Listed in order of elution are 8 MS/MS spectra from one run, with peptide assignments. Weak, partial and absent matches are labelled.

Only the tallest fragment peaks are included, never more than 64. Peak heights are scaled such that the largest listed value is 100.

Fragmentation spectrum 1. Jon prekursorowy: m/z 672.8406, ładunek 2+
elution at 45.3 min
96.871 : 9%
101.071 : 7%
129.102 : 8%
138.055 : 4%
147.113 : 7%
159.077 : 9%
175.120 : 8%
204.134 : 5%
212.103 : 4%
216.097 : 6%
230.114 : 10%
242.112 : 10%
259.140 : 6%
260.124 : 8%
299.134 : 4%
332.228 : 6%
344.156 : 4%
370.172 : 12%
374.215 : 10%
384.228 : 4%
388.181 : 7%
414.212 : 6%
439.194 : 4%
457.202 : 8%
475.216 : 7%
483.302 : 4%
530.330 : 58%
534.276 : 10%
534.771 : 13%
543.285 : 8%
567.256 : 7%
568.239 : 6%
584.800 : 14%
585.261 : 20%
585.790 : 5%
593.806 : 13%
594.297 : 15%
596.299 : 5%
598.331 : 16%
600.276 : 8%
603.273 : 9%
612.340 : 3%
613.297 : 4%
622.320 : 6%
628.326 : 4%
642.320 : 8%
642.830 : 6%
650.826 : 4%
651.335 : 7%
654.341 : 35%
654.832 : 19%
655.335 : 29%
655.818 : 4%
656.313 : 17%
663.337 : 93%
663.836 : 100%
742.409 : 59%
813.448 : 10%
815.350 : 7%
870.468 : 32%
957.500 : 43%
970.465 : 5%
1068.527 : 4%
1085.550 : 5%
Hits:
1. TGTQSGAPDPTK[+57.0215]K - moderate, 75%
2. something unlisted - very low, 25%
Precursor neutral mass: 1343.667 Da
Ions assigned:
- y1, 147.113
- y2, 332.228
- y4, 530.330
- y6, 742.409
- y7, 813.448
- y8, 870.468
- y9, 957.500
- y10, 1085.550
- y10²⁺, 543.285
- y11²⁺, 593.806
- y12²⁺, 622.320
- b2, 159.077
- b3, 260.124
- b4, 388.181
- b5, 475.216
- b7, 603.273
- b9, 815.350
- y1-H2O, 129.102
- y5-NH3, 628.326
- y10-NH3, 1068.527
- y10-H2O²⁺, 534.276
- y10-NH3²⁺, 534.771
- y11-H2O²⁺, 584.800
- b3-H2O, 242.112
- b4-H2O, 370.172
- b5-H2O, 457.202
- b7-H2O, 585.261
- parent-H2O²⁺, 663.836
- internal-TQ-H2O, 212.103
- internal-QS, 216.097
- internal-TQ, 230.114
- internal-QSGA, 344.156
- internal-PDPTK[+57.0215], 596.299
- imm. Q, 101.071

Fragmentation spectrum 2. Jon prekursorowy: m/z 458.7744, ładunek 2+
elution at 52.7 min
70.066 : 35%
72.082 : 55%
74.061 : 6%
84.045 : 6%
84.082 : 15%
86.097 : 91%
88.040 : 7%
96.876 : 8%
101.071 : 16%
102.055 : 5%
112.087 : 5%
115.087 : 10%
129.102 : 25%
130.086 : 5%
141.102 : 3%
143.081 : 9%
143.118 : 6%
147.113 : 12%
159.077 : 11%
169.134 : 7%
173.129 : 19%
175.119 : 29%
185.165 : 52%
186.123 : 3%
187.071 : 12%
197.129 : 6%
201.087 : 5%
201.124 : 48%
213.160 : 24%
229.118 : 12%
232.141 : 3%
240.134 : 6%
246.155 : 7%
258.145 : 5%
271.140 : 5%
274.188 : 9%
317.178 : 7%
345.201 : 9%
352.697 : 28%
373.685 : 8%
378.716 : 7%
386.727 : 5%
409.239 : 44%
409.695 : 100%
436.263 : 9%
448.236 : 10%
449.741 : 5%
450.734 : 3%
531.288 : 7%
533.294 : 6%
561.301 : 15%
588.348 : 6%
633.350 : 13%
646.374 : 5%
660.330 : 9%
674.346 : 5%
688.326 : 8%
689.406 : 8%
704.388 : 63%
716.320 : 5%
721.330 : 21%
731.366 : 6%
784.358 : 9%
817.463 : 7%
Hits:
1. VLAK[+57.0215]C[+57.0215]LR - high, 90%
Modifications: carbamidomethylation on K4 and carbamidomethylation on C5; Calculated monoisotopic mass: 915.5324 Da; Precursor neutral mass: 915.534 Da; Residues whose order the peaks leave open: C5-L6
Ions assigned:
- y1, 175.119
- y3, 448.236
- y4, 633.350
- y4²⁺, 317.178
- y5, 704.388
- y5²⁺, 352.697
- y6²⁺, 409.239
- b2, 213.160
- a2, 185.165
- imm. V, 72.082
- imm. L/I, 86.097
- imm. R-NH3, 112.087

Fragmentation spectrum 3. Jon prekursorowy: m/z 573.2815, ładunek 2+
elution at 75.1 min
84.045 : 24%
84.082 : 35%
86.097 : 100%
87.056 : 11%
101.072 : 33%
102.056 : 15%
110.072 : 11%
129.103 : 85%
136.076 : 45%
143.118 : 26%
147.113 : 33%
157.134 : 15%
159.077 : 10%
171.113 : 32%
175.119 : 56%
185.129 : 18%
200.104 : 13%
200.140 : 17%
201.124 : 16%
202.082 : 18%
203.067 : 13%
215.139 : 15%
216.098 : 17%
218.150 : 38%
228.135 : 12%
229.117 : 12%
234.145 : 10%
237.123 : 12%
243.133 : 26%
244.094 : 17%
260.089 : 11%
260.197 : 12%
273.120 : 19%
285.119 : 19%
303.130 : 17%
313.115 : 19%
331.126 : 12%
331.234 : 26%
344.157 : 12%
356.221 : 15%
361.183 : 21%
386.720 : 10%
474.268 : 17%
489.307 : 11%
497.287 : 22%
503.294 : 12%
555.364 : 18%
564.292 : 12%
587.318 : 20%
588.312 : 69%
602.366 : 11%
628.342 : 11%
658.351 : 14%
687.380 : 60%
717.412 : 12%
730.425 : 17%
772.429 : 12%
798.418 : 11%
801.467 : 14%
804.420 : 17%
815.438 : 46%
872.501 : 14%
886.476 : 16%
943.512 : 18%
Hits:
1. SN[+0.9840]GAQVNLADR - very high, 98%
Modifications: deamidation on N2; Calculated monoisotopic mass: 1144.5473 Da; Precursor neutral mass: 1144.548 Da; Residues whose order the peaks leave open: S1-N2, A9-D10
Ions assigned:
- y1, 175.119
- y3, 361.183
- y4, 474.268
- y5, 588.312
- y6, 687.380
- y7, 815.438
- y8, 886.476
- b2, 203.067
- b3, 260.089
- b4, 331.126
- y2-NH3, 273.120
- y3-NH3, 344.157
- y7-NH3, 798.418
- b4-H2O, 313.115
- a4, 303.130
- internal-N[+0.9840]GA, 244.094
- imm. Q-NH3, 84.045
- imm. L/I, 86.097
- imm. N, 87.056
- imm. Q, 101.072

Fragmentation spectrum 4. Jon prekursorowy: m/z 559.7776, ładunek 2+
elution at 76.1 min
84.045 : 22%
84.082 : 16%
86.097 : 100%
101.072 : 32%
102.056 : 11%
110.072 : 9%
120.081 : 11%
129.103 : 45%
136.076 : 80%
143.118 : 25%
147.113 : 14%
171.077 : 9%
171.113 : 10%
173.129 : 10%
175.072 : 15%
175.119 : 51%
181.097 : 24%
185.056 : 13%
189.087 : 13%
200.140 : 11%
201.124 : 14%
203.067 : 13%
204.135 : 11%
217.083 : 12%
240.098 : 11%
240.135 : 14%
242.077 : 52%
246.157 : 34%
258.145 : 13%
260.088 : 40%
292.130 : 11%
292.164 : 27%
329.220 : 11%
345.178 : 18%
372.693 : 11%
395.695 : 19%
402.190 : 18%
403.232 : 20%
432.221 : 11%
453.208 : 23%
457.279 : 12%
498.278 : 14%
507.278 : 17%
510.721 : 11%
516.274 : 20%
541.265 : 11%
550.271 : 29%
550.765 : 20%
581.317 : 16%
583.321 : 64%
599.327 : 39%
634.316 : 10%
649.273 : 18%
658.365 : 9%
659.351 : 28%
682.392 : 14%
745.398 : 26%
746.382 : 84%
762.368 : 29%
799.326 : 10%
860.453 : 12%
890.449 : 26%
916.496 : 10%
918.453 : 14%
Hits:
1. DSGLSVQAN[+0.9840]AR - high, 95%
Modifications: deamidation on N9; Calculated monoisotopic mass: 1117.5364 Da; Precursor neutral mass: 1117.541 Da; Residues whose order the peaks leave open: D1-S2, V6-Q7, A8-N9
Ions assigned:
- y1, 175.119
- y2, 246.157
- y4, 432.221
- y6, 659.351
- y7, 746.382
- b2, 203.067
- b3, 260.088
- b2-H2O, 185.056
- b3-H2O, 242.077
- b6-H2O, 541.265
- a2, 175.072
- internal-SGL-H2O, 240.135
- internal-SGL, 258.145
- internal-SGLS, 345.178
- imm. Q-NH3, 84.045
- imm. L/I, 86.097
- imm. Q, 101.072

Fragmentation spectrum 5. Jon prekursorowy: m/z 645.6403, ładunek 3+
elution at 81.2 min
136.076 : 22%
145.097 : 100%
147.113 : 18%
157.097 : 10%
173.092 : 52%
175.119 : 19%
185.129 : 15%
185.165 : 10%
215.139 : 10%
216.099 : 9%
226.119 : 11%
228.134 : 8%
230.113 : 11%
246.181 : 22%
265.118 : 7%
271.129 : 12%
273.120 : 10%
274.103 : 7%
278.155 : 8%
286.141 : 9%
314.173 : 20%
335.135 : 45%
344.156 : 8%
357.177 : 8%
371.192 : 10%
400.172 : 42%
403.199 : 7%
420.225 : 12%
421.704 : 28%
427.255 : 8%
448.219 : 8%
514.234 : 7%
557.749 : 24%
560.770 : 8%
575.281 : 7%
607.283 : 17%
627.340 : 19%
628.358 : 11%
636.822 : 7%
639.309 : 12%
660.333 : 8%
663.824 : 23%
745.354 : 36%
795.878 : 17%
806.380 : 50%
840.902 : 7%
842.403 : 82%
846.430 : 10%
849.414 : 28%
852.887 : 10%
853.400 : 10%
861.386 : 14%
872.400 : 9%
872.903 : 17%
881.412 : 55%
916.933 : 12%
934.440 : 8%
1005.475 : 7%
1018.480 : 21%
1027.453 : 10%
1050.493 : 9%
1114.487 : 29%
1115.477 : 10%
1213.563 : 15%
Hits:
1. TAGNTYLVSGKDM[+15.9949]SSQMK picked at isotope +1 - high, 95%
2. TAGNTYLVSGKDMSSQM[+15.9949]K picked at isotope +1 - very low, 5%
These differ only in where the modification sits.
Modifications: oxidation on M13; Calculated monoisotopic mass: 1932.8921 Da; Precursor neutral mass: 1933.899 Da (M+1 peak); Residues whose order the peaks leave open: G10-Q16
Ions assigned (first sequence):
- y1, 147.113
- y2, 278.155
- y9, 1027.453
- y9²⁺, 514.234
- y10, 1114.487
- y10²⁺, 557.749
- y11, 1213.563
- y11²⁺, 607.283
- y12²⁺, 663.824
- y13²⁺, 745.354
- y14²⁺, 795.878
- y16²⁺, 881.412
- y17²⁺, 916.933
- b2, 173.092
- b3, 230.113
- b4, 344.156
- y10-CH4SO, 1050.493
- y11-CH4SO²⁺, 575.281
- y16-CH4SO²⁺, 849.414
- y16-H2O²⁺, 872.400
- y16-NH3²⁺, 872.903
- a2, 145.097
- parent-H2O³⁺, 639.309
- internal-NT, 216.099
- internal-TY, 265.118
- internal-GNT, 273.120
- imm. Y, 136.076

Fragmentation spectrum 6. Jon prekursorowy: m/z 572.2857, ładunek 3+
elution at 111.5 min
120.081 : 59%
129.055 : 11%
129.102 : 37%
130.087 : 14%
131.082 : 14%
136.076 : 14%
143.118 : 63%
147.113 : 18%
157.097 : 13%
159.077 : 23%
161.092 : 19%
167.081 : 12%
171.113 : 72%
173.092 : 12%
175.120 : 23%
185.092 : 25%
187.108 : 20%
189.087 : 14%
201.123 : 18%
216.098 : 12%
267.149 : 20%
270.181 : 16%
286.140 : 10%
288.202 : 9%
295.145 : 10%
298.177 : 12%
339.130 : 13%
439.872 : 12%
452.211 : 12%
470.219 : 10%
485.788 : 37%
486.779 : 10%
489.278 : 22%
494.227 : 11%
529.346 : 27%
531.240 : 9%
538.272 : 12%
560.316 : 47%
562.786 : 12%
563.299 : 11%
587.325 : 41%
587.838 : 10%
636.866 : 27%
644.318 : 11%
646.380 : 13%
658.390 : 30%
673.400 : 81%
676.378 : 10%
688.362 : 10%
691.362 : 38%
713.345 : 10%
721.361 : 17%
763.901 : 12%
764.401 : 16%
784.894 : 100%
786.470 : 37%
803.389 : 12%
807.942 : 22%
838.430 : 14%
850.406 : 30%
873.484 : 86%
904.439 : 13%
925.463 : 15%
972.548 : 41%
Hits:
1. TPATVAAIHDSAFEQ[+0.9840]R - very low, 35%
2. something unlisted - moderate, 65%
Precursor neutral mass: 1713.835 Da
Ions assigned:
- y1, 175.120
- a2, 171.113
- imm. F, 120.081

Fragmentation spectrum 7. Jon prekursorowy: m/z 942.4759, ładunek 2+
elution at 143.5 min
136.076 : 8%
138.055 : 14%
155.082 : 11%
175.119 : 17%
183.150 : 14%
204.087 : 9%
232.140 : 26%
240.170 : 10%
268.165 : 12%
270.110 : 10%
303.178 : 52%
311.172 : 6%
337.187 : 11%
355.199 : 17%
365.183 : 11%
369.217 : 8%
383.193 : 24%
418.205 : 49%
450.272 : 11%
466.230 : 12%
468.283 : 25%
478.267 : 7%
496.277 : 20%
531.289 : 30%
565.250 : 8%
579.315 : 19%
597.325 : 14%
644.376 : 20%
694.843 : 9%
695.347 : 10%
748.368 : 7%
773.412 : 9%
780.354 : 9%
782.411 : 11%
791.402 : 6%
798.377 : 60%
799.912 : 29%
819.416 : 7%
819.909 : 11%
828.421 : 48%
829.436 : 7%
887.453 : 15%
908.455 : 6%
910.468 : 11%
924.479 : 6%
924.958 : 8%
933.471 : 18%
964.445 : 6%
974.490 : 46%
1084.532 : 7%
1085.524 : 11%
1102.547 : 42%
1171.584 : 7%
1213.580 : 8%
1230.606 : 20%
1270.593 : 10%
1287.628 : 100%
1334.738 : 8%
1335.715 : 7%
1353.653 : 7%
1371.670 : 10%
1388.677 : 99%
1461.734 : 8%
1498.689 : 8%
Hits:
1. LN[+0.9840]GPITGQQSNELLDAGR - very high, 98%
Modifications: deamidation on N2; Calculated monoisotopic mass: 1882.9385 Da; Precursor neutral mass: 1882.937 Da; Residues whose order the peaks leave open: L1-N2
Ions assigned:
- y1, 175.119
- y2, 232.140
- y3, 303.178
- y4, 418.205
- y5, 531.289
- y6, 644.376
- y7, 773.412
- y8, 887.453
- y9, 974.490
- y10, 1102.547
- y11, 1230.606
- y12, 1287.628
- y13, 1388.677
- y13²⁺, 694.843
- y15²⁺, 799.912
- y16²⁺, 828.421
- b4, 383.193
- b5, 496.277
- b6, 597.325
- b8, 782.411
- b9, 910.468
- b13, 1353.653
- y10-H2O, 1084.532
- y10-NH3, 1085.524
- y11-NH3, 1213.580
- y12-NH3, 1270.593
- y15-NH3²⁺, 791.402
- y16-H2O²⁺, 819.416
- y16-NH3²⁺, 819.909
- b4-H2O, 365.183
- b5-H2O, 478.267
- b6-H2O, 579.315
- a4, 355.199
- a5, 468.283
- parent-H2O²⁺, 933.471
- internal-GP, 155.082
- internal-GPI, 268.165
- internal-N[+0.9840]GP, 270.110
- y13²⁺ iso1, 695.347

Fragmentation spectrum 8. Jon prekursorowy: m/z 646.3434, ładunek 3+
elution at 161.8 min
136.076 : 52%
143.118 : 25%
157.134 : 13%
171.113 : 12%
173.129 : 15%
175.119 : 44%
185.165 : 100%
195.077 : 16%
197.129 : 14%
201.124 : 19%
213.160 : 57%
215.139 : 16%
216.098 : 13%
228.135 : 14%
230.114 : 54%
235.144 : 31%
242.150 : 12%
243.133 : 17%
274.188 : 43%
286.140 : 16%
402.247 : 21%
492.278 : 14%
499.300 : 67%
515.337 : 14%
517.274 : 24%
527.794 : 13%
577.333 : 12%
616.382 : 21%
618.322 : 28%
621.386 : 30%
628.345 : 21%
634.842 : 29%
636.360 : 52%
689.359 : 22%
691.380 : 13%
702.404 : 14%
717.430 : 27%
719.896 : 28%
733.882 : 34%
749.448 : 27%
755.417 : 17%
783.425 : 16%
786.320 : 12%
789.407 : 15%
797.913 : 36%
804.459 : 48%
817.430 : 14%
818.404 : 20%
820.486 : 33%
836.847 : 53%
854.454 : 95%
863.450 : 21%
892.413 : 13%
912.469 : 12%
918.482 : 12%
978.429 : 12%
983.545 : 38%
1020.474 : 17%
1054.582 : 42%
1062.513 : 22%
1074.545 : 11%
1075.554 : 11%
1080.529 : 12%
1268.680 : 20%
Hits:
1. TQLQGQVDQLSTTIINR plus a sodium ion in place of a proton (+21.982 Da), site not determined - high, 90%
Precursor neutral mass: 1936.008 Da
Ions assigned:
- y1, 175.119
- y3, 402.247
- y4, 515.337
- y5, 616.382
- y6, 717.430
- y7, 804.459
- y13²⁺, 733.882
- y14²⁺, 797.913
- y15²⁺, 854.454
- y16²⁺, 918.482
- b2, 230.114
- b7, 755.417
- b8, 892.413
- b9, 1020.474
- y14-NH3²⁺, 789.407

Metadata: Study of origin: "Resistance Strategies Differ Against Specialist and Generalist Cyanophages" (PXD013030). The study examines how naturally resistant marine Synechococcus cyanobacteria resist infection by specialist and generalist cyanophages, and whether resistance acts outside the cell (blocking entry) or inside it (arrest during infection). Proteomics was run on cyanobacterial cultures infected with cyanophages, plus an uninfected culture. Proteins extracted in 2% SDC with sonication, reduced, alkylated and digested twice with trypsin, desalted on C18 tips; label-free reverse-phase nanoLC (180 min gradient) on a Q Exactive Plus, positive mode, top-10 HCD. Digestion was done with trypsin. Ion dissociation was performed by HCD.